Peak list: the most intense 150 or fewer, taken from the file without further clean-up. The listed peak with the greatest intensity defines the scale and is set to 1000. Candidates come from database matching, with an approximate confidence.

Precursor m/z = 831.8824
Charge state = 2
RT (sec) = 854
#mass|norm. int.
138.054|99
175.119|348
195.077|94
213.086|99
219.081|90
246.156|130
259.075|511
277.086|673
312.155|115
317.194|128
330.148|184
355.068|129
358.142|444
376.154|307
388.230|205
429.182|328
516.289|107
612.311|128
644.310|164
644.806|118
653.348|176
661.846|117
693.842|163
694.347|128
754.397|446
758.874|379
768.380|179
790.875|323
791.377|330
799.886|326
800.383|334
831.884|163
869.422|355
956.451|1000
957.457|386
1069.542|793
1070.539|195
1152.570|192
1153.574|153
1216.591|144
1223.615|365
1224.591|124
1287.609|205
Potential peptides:
1) EM[+15.9949]VAM[+15.9949]LSDTHQAAAR | high, 99%
Modified residues: oxidation on M2 and oxidation on M5 | Theoretical neutral mass: 1661.7501 Da | Error: +0.1 ppm | Explained intensity: 82% | Backbone bonds with an ion: 12 of 14 | Observed mass: 1661.750 Da | Residues the ladder does not order: E1-M2, A4-M5
Fragment ions: 175.119: y1; 213.086: b2-CH4SO; 219.081: int(AM[+15.9949]); 246.156: y2; 259.075: b2-H2O; 277.086: b2; 312.155: b3-CH4SO; 317.194: y3; 358.142: b3-H2O; 376.154: b3; 388.230: y4; 429.182: b4-H2O; 516.289: y5; 612.311: y12-CH4SO 2+; 644.310: y12 2+; 653.348: y6; 661.846: y13-CH4SO 2+; 693.842: y13 2+; 694.347: y13 2+ 13C; 754.397: y7; 799.886: prec-CH4SO 2+; 800.383: prec-CH4SO 2+ 13C; 831.884: prec 2+; 869.422: y8; 956.451: y9; 957.457: y9 13C; 1069.542: y10; 1070.539: y10 13C; 1152.570: y11-CH4SO; 1153.574: y11-CH4SO 13C; 1223.615: y12-CH4SO; 1287.609: y12

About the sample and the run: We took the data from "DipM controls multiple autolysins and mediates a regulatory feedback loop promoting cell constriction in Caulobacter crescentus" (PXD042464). Organism: Caulobacter vibrioides. The study maps protein interaction partners of the cell-division regulator DipM and its autolysin targets in Caulobacter crescentus by crosslinking co-immunoprecipitation and mass spectrometry. These runs belong to the SdpA-FLAG bait experiment, in which the FLAG-tagged lytic transglycosylase SdpA is compared with an untagged SdpA control strain. Formaldehyde-crosslinked cells grown in M2G with xylose were lysed (French press, Triton X-100), anti-FLAG magnetic bead pull-down, on-bead trypsin digestion, C18 cleanup, LC-MS/MS on Q Exactive Plus. Experimental condition: strain: NA1000 derivative; material: cells; extract: anti-FLAG co-immunoprecipitation after formaldehyde crosslinking. Protein digestion was performed with trypsin. MS/MS on Q Exactive Plus, fragmentation by HCD.